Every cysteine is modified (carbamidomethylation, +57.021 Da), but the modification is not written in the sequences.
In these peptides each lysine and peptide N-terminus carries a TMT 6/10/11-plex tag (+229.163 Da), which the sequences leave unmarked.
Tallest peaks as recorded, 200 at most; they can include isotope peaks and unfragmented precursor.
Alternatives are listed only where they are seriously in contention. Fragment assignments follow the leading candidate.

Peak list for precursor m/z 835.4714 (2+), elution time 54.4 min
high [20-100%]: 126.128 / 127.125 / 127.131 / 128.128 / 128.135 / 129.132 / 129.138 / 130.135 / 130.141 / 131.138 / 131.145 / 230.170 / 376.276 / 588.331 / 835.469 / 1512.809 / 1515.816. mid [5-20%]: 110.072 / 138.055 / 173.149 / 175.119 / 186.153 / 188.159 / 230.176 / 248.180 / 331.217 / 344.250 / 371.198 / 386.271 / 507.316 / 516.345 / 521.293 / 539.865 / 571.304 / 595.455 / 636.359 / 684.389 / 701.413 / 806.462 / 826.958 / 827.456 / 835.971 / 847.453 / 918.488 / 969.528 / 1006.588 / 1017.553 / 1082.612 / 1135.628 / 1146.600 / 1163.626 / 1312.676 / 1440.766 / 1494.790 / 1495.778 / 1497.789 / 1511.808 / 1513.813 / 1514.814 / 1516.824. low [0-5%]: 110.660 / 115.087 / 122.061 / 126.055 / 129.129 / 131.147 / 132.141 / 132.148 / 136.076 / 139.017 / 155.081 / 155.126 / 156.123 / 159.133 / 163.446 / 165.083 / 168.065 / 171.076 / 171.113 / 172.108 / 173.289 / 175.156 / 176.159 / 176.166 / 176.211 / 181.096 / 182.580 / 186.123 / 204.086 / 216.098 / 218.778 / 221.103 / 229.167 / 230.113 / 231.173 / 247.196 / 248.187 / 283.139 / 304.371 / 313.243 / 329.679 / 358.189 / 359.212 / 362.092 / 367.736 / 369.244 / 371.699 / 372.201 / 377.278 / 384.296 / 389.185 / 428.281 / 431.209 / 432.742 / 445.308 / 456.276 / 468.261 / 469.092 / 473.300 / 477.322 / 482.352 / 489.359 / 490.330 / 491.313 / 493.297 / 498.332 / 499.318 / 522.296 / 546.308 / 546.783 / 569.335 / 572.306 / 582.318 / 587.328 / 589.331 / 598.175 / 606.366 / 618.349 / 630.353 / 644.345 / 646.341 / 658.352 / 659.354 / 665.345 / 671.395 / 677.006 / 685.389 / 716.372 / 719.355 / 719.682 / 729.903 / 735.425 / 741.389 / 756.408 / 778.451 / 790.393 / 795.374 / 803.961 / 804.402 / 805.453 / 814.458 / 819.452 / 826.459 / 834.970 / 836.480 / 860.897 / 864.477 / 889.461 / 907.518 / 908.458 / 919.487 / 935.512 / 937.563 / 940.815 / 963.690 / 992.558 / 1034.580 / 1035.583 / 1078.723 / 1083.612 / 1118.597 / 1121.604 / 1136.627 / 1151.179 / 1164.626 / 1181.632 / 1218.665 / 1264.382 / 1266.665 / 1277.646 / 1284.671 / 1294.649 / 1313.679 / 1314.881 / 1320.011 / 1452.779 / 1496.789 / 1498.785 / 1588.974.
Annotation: 126.128: reporter | 127.125: reporter | 127.131: reporter | 128.128: reporter | 128.135: reporter | 129.129: reporter | 129.132: reporter | 129.138: reporter | 130.135: reporter | 130.141: reporter | 131.138: reporter | 131.145: reporter | 131.147: reporter | 132.141: reporter iso1 | 132.148: reporter iso1 | 136.076: imm(Y) | 230.170: intact tag | 231.173: intact tag iso1 | 376.276: y1 | 377.278: y1 iso1 | 386.271: b1 | 432.742: b5^2 | 445.308: a2 | 456.276: b2-17 | 468.261: b6^2 | 473.300: b2 | 507.316: y2 | 571.304: b3-17 | 572.306: b3-17 iso1 | 582.318: b8^2 | 588.331: b3 | 589.331: b3 iso1 | 618.349: y3-18 | 636.359: y3 | 684.389: b4-17 | 685.389: b4-17 iso1 | 701.413: b4 | 735.425: y4 | 806.462: y5 | 826.459: precursor-18^2 | 826.958: precursor-17^2 | 827.456: precursor-17^2 iso1 | 835.469: precursor^2 | 835.971: precursor^2 iso1 | 836.480: a5 | 847.453: b5-17 | 864.477: b5 | 907.518: a6 | 918.488: b6-17 | 919.487: b6-17 iso1 | 935.512: b6 | 969.528: y6 | 1006.588: a7 | 1017.553: b7-17 | 1034.580: b7 | 1035.583: b7 iso1 | 1082.612: y7 | 1083.612: y7 iso1 | 1135.628: a8 | 1136.627: a8 iso1 | 1146.600: b8-17 | 1163.626: b8 | 1164.626: b8 iso1 | 1266.665: y9-18 | 1277.646: b9-17 | 1284.671: y9
Candidate: RSDLYAVEMK
Confidence in the match: 99%
Elemental formula: C68[13C]8H126N16[15N]2O21S
Intensity explained: 68%
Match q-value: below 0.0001
Source protein: Omega-amidase NIT2 (NIT2, Q9NQR4)
Protein positions: 265-274
Protein's organism: Homo sapiens
Order taken from the database: none

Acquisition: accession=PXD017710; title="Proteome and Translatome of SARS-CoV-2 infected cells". Taxonomy: Homo sapiens. Sample conditions: run type: fraction series; material: cells; fraction: 4. Protein cleavage by trypsin. Mass spectrometer: Q Exactive HF. Fragmentation method: HCD.